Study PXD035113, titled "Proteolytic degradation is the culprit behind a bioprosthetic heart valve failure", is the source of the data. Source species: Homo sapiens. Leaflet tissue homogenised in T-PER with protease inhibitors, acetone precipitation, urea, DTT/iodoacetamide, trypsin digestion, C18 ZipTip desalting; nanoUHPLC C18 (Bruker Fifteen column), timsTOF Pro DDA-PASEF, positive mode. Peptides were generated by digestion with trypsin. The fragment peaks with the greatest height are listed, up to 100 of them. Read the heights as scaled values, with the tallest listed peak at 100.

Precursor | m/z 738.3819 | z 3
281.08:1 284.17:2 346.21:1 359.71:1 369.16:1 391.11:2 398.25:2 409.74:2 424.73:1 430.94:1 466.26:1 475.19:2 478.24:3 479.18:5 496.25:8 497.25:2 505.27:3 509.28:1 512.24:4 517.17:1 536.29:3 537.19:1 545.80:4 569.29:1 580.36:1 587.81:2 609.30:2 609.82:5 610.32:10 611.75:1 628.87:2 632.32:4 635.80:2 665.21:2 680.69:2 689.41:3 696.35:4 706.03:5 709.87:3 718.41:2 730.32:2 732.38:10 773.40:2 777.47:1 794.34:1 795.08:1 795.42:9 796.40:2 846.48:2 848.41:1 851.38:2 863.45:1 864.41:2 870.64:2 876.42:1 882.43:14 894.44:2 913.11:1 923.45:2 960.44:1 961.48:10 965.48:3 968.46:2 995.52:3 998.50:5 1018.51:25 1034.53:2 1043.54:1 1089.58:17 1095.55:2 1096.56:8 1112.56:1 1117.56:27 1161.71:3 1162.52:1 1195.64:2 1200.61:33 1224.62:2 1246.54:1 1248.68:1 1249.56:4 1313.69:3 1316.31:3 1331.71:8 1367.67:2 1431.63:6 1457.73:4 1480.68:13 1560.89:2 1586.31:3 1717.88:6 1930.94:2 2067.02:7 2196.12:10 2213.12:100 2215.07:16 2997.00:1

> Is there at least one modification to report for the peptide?
No, there is none to report.

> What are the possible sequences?
AVRVPGHEDGVTISGLEPDHK (confidence 0.99)

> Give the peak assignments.
- 284.17: y2
- 478.24: y4-H2O
- 479.18: internal EPDH
- 496.25: y4
- 580.36: b6
- 609.82: b12++
- 709.87: b14++
- 732.38: parent-H2O+++
- 864.41: y8-H2O
- 882.43: y8
- 894.44: y17++
- 961.48: b9
- 965.48: b19++
- 995.52: y9
- 1018.51: b10
- 1089.58: a11
- 1096.56: y10
- 1117.56: b11
- 1195.64: y11
- 1200.61: b12-H2O
- 1313.69: b13-H2O
- 1331.71: b13
- 1367.67: y13
- 1457.73: b15-H2O
- 1717.88: b17
- 2067.02: b20
- 2213.12: parent